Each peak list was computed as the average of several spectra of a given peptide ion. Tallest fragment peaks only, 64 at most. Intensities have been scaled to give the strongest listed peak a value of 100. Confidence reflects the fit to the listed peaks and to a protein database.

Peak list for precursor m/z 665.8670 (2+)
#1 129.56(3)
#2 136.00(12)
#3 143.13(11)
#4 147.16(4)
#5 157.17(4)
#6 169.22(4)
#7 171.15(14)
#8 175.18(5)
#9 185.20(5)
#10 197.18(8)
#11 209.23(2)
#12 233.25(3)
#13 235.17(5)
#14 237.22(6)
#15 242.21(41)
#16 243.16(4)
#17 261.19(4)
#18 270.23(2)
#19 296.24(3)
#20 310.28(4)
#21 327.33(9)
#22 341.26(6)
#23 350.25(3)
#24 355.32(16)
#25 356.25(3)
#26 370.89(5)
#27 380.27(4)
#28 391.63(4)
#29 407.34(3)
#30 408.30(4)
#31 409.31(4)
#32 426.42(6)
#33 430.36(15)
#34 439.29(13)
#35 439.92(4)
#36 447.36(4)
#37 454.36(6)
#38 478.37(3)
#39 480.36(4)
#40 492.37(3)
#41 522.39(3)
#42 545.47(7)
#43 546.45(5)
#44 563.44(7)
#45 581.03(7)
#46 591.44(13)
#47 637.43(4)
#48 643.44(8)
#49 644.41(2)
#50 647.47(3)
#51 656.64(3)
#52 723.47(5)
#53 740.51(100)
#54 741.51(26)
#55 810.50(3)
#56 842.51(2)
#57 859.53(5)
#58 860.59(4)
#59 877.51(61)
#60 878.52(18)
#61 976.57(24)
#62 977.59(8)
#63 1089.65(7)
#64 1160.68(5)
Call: GLALVHPYFTGR [very high]
Modifications: none
Calculated monoisotopic mass: 1329.7194 Da
Order taken from the database: F9-G11
Peak labels: 136.00 immonium Y, 143.13 a2, 157.17 y1-H2O, 171.15 b2, 175.18 y1, 242.21 b3, 327.33 a4, 355.32 b4, 356.25 b4+i, 370.89 y6^2, 426.42 a5, 430.36 y7-H2O^2, 439.29 y7^2, 454.36 b5, 480.36 y4, 545.47 y9^2, 563.44 a6, 581.03 y10^2, 591.44 b6, 637.43 y11^2, 643.44 y5, 644.41 y5+i, 723.47 y6-NH3, 740.51 y6, 741.51 y6+i, 859.53 y7-H2O, 877.51 y7, 878.52 y7+i, 976.57 y8, 977.59 y8+i, 1089.65 y9, 1160.68 y10

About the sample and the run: The analysed material came from Zea mays. The fragments were produced by HCD. Fragment masses are of low resolution, good to about 0.5 m/z.